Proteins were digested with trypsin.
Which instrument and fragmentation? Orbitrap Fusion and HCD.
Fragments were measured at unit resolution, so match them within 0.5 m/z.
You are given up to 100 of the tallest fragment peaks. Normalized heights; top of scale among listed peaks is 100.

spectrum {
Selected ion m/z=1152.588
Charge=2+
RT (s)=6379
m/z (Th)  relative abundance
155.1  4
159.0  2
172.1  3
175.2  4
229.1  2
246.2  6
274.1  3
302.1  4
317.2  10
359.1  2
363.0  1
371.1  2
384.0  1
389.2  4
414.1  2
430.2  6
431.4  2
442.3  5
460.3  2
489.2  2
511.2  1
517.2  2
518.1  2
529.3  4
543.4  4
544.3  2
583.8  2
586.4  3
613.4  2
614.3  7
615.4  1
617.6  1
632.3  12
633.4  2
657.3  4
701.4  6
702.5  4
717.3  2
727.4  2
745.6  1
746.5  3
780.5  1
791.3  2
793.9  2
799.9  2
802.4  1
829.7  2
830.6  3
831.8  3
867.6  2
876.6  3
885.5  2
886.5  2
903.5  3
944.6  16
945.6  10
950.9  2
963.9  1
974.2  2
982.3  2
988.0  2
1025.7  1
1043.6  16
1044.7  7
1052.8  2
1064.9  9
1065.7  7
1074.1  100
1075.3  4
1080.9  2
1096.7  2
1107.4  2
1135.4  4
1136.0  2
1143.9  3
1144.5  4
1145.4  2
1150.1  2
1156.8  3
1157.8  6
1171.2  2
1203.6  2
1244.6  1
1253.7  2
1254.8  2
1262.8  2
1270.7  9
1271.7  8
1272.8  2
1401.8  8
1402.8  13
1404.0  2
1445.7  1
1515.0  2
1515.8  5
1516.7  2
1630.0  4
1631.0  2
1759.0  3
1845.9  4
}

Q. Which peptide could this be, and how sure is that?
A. GTPGFSGADLMNLVNESALLAAR
Probability: 99%

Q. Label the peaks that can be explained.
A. 175.2 -> y1; 246.2 -> y2; 317.2 -> y3; 430.2 -> y4; 543.4 -> y5; 614.3 -> y6; 701.4 -> y7; 830.6 -> y8; 944.6 -> y9; 1043.6 -> y10; 1156.8 -> y11; 1270.7 -> y12; 1401.8 -> y13; 1515.0 -> y14; 1630.0 -> y15; 460.3 -> b5; 903.5 -> b10; 442.3 -> b5-H2O; 529.3 -> b6-H2O; 586.4 -> b7-H2O; 657.3 -> b8-H2O; 885.5 -> b10-H2O; 1064.9 -> y21-H2O++ or y21-NH3++; 431.4 -> y4 isotope; 615.4 -> y6 isotope; 945.6 -> y9 isotope; 1044.7 -> y10 isotope; 1271.7 -> y12 isotope; 1631.0 -> y15 isotope